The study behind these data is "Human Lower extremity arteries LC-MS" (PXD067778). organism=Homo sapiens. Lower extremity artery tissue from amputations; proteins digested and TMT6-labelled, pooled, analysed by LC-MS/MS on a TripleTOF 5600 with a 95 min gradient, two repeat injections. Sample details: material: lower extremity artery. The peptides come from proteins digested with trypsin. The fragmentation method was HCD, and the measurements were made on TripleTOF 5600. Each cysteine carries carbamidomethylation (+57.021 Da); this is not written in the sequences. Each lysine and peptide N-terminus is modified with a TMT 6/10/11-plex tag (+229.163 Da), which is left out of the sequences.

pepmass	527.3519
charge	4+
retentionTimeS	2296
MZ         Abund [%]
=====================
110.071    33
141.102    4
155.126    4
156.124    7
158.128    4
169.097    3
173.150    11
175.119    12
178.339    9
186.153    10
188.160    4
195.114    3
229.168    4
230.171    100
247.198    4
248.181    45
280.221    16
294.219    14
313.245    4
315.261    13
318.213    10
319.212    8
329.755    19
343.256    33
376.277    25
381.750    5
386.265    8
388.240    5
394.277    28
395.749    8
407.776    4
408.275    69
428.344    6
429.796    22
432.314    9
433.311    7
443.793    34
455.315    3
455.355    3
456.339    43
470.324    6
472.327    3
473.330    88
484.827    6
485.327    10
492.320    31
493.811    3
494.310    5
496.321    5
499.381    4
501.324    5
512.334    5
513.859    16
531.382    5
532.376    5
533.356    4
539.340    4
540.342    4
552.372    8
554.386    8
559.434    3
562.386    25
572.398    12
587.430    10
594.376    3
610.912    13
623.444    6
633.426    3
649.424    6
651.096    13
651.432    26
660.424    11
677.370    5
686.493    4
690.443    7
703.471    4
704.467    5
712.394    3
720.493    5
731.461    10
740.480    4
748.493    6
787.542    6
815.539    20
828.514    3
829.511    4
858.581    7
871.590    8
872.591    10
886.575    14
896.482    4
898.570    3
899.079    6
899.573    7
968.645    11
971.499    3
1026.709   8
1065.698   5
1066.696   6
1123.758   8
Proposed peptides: {"KVEAPPPKVPK": "almost certain, 99%"}
Calculated monoisotopic mass: 2105.3748 Da
Error: +1.8 ppm
Share of listed intensity explained: 45%
Bonds covered: 9 of 10
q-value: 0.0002
From protein: Titin (TTN, Q8WZ42)
Position in protein: 11007-11017
Species: Homo sapiens
Order taken from the database: P7-K8
Fragment assignments: y1 at 376.277; y2 at 473.330; y3 at 572.398; y5 at 1026.709; y5(2+) at 513.859; y6 at 1123.758; y6(2+) at 562.386; y7(2+) at 610.912; b1 at 587.430; b1(2+) at 294.219; b2 at 686.493; b3 at 815.539; b3(2+) at 408.275; b4 at 886.575; b4(2+) at 443.793; b5(2+) at 492.320; b8(3+) at 512.334; y3-H2O at 554.386; a1 at 559.434; a3 at 787.542; a4 at 858.581; internal PPK at 552.372; internal PPPK at 649.424; internal PPPKV at 748.493; whole tag at 230.171